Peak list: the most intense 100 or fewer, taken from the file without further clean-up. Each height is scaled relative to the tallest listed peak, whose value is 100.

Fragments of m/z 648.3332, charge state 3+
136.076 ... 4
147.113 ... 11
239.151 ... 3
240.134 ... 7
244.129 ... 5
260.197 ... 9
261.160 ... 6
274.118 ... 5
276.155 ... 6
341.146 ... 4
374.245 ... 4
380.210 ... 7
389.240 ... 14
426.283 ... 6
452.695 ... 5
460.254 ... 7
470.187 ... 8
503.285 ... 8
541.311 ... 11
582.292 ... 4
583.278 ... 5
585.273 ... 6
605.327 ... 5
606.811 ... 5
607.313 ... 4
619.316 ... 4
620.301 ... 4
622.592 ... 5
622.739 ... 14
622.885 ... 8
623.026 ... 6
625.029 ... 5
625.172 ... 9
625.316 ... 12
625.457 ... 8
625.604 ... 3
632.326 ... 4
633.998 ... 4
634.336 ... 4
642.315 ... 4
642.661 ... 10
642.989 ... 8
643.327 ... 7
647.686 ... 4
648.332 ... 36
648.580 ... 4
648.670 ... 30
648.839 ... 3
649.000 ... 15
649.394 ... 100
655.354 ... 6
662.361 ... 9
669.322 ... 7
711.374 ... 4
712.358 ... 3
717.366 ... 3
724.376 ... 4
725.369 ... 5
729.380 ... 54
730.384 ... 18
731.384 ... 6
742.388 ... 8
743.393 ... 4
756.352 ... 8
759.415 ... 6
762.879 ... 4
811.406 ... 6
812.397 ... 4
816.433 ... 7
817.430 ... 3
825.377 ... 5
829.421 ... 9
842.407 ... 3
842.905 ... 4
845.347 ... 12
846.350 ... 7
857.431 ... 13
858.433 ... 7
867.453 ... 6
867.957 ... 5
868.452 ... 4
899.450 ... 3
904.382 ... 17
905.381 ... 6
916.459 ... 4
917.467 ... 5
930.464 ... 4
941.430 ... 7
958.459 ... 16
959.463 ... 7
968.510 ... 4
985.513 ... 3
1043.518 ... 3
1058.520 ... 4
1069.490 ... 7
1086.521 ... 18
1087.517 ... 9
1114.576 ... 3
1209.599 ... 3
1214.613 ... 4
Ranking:
* (+43.01)-RIIDNSSEQKPENELK (secure, 99%)
Precursor mass error: +1.1 ppm
Explained intensity: 47%
Source protein: Probable JmjC domain-containing histone demethylation protein 2C (JMJD1C, Q15652)
Organism: Homo sapiens
Precursor neutral mass: 1941.978 Da
Order taken from the database: R1-I3
Ion assignments: 729.380 [y6], 648.332 [prec³⁺], 648.670 [prec³⁺ iso1], 730.384 [y6 iso1], 1086.521 [b9], 958.459 [b8], 649.000 [prec³⁺ iso2], 389.240 [y3], 147.113 [y1], 541.311 [b4], 642.661 [prec-NH3³⁺], 260.197 [y2], 1087.517 [b9 iso1], 829.421 [b7], 470.187 [internal PENE], 742.388 [b6], 642.989 [prec-NH3³⁺ iso1], 503.285 [y4], 941.430 [b8-NH3], 643.327 [prec-NH3³⁺ iso2], 959.463 [b8 iso1], 1069.490 [b9-NH3], 731.384 [y6 iso2], 426.283 [b3], 655.354 [b5], 811.406 [b7-H2O], 968.510 [y8-NH3], 711.374 [y6-H2O], 842.905 [b14²⁺ iso1], 812.397 [b7-NH3], 1058.520 [a9], 632.326 [y5], 341.146 [internal PEN], 1214.613 [b10], 930.464 [a8], 724.376 [b6-H2O], 743.393 [b6 iso1], 842.407 [b14²⁺], 1114.576 [y9], 712.358 [y6-NH3]

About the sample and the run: Sampled organism(s): Homo sapiens. Conditions of this sample: strain: U2OS; treatment: untreated; time: 0 h; extract: His10-SUMO-2 conjugate purification (denaturing). Digestion protease: trypsin. The method of fragmentation was HCD.